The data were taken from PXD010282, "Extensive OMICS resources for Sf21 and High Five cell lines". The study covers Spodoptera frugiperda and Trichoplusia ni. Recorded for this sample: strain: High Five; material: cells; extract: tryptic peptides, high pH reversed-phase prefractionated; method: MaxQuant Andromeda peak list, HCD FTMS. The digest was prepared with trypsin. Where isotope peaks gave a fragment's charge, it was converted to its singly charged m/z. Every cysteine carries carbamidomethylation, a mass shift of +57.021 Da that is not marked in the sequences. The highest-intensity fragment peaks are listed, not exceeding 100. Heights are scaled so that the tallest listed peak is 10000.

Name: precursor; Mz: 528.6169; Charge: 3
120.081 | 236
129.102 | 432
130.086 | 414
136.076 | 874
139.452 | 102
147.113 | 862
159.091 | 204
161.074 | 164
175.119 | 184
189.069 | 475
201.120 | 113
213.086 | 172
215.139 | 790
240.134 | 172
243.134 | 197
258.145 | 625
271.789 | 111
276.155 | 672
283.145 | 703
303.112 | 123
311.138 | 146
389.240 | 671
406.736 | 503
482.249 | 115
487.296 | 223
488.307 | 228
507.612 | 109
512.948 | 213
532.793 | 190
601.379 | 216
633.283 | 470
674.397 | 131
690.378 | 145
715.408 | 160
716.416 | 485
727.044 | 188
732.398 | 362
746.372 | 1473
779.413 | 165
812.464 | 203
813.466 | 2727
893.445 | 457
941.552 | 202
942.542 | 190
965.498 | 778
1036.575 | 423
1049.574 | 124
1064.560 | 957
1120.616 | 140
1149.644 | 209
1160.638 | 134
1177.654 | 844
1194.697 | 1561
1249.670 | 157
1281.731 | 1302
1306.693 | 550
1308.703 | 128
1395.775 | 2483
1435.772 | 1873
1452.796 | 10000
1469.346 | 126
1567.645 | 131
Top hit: MGNSPRPGLWVLEK (high)
Elemental formula: C71H114N20O19S | Precursor error: -0.1 ppm | Explained intensity: 59% | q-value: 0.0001 | Precursor neutral mass: 1582.829 Da | Stretches of unproven order: P5-R6, P7-W10
Marked peaks:
- y1, 147.113
- y2, 276.155
- y3, 389.240
- y4, 488.307
- y8, 941.552
- y10, 1194.697
- y11, 1281.731
- y12, 1395.775
- y13, 1452.796
- b2, 189.069
- b3, 303.112
- y1-H2O, 129.102
- y1-NH3, 130.086
- y2-H2O, 258.145
- y13-NH3, 1435.772
- a2, 161.074
- internal-LE-CO, 215.139
- internal-LE, 243.134
- immonium W, 159.091